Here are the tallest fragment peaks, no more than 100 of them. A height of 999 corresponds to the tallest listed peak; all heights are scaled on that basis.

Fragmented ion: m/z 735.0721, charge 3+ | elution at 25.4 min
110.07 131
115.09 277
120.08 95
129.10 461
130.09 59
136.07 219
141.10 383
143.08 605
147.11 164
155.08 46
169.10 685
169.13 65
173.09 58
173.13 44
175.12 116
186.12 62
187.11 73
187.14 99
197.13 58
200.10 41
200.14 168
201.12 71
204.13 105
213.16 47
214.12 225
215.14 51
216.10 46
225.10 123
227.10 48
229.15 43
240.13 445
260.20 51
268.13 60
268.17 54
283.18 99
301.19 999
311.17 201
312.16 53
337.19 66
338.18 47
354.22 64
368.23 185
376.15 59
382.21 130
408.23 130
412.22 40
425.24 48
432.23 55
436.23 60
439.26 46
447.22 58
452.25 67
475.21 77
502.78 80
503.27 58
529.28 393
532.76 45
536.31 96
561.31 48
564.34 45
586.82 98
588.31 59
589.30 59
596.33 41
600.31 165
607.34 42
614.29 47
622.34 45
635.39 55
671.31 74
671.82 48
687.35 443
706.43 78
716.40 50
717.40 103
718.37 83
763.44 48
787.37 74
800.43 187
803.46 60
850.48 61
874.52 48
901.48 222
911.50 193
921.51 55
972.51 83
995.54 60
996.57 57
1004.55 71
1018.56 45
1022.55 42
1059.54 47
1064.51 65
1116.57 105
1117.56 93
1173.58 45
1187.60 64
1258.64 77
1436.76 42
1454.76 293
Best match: AAAPAPAAKPVAAGSATISAPMPGK, high
Modifications: none; Formula: C97H163N27O29S; Monoisotopic mass: 2202.1831 Da; Error: +5.2 ppm; Bond coverage: 19 of 24; Precursor neutral mass: 2202.194 Da; Stretches of unproven order: P6-K9, P10-V11
Matched peaks: 301.19: y3, 169.10: int AP, 143.08: b2, 129.10: y1-H2O, 240.13: int AAP, 687.35: y7, 529.28: y5, 141.10: int AP-CO, 1454.76: y16, 115.09: a2, 214.12: b3, 901.48: y9, 311.17: b4, 911.50: y20^2, 800.43: y8, 368.23: int PAAK, 200.14: int AK, 600.31: y6, 147.11: y1, 382.21: b5, 1116.57: y12, 204.13: y2, 187.14: int TI-CO, 283.18: y3-H2O, 972.51: y10, 1258.64: y14, 187.11: y2-NH3, 201.12: int IS, 337.19: int APAP, 169.13: int PV-CO, 1187.60: y13, 186.12: a3, 995.54: y22^2, 130.09: y1-NH3, 173.09: int AT, 197.13: int PV, 432.23: y4, 268.17: int PVA, 215.14: int TI, 1059.54: y11, 216.10: int AGS, 155.08: int PG, 564.34: int PAAKPV, 173.13: int IS-CO, 1436.76: y16-H2O, 200.10: int AAG

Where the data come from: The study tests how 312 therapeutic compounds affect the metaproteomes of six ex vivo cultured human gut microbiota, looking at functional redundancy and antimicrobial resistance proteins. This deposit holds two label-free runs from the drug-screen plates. Sample conditions: organism: human gut metagenome; material: feces (ex vivo cultured gut microbiota). Proteins were subjected to digestion with trypsin. The mass spectrometer used was Orbitrap Exploris 480, with HCD as the fragmentation method.